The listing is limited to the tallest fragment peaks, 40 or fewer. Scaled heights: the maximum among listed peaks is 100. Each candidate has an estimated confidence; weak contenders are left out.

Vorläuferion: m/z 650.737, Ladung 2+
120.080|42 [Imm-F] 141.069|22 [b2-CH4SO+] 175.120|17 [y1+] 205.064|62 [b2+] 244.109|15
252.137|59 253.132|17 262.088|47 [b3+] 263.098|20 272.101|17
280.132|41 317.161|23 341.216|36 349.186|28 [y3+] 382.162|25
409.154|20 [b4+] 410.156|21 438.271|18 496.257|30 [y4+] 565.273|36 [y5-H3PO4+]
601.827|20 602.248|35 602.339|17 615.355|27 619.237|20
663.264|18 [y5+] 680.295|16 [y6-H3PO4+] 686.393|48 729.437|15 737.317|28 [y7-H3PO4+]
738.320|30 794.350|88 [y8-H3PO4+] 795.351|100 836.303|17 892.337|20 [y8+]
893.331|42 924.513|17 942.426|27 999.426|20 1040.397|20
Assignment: M(ox)GGFGGDS(ph)FSSR (0.98)
Formula: C50H74N15O22PS | Calculated monoisotopic mass: 1299.4591 Da | Share of listed intensity explained: 39% | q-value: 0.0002 | Precursor neutral mass: 1299.459 Da

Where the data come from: Experimental condition: organism: Hordeum vulgare; material: seed embryo; extract: phosphopeptide enrichment (HAMMOC). Proteolytic enzyme: trypsin. Data were collected on TripleTOF 5600.